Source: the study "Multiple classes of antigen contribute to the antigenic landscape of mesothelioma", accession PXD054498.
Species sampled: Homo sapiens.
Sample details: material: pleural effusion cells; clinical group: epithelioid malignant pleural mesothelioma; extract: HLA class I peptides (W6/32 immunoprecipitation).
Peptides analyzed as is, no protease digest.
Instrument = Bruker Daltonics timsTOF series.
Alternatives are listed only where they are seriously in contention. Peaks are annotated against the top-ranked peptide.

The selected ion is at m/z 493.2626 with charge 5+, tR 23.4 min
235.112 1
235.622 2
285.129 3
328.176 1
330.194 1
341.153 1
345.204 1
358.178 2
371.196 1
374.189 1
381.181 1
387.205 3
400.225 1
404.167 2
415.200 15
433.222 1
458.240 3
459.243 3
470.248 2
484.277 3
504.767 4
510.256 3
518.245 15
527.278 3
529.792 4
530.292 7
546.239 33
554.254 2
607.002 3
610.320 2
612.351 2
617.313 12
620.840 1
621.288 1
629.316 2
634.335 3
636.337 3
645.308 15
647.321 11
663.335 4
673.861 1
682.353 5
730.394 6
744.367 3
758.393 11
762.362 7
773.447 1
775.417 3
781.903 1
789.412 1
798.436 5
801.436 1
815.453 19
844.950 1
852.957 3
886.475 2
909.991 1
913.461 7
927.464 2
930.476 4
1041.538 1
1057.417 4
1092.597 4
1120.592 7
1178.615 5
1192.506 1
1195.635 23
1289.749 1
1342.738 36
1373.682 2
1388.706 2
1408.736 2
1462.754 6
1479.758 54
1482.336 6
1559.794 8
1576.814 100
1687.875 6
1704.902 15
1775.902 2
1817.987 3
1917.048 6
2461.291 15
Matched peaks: 815.453 -> y6, 930.476 -> y7 +D, 529.792 -> y8++ +K, 1195.635 -> y9 +H, 1479.758 -> y11 +HF, 1576.814 -> y12 +P, 1704.902 -> y13 +K, 852.957 -> y13++, 1817.987 -> y14 +L, 1917.048 -> y15 +V, 358.178 -> b3 +SRN, 415.200 -> b4 +G, 546.239 -> b5 +M, 645.308 -> b6 +V, 758.393 -> b7 +L, 886.475 -> b8 +K, 1120.592 -> b10 +PH, 634.335 -> b11++ +F, 612.351 -> y5-NH3, 798.436 -> y6-NH3, 913.461 -> y7-NH3, 1041.538 -> y8-NH3, 1178.615 -> y9-NH3, 663.335 -> y10-NH3++, 1559.794 -> y12-NH3, 1687.875 -> y13-NH3, 341.153 -> b3-NH3, 387.205 -> a4, 518.245 -> a5, 617.313 -> a6, 730.394 -> a7, 1092.597 -> a10, 235.112 -> internal PH, 285.129 -> internal HF, 381.181 -> internal HKD, 762.362 -> internal PHFHKD
Assignment: SRNGMVLKPHFHKDWQRRVA
Posterior probability: 0.99
Other contenders: none close
PTMs: none
Formula: C109H172N38O26S
Calculated mass: 2461.3026 Da
Precursor mass error: -10.5 ppm
Intensity explained: 72%
Cleavages seen: 12 of 19
Protein: Large ribosomal subunit protein eL13 (RPL13, P26373)
Residues: 4-23
Species: Homo sapiens
Residues the ladder does not order: S1-N3, W15-A20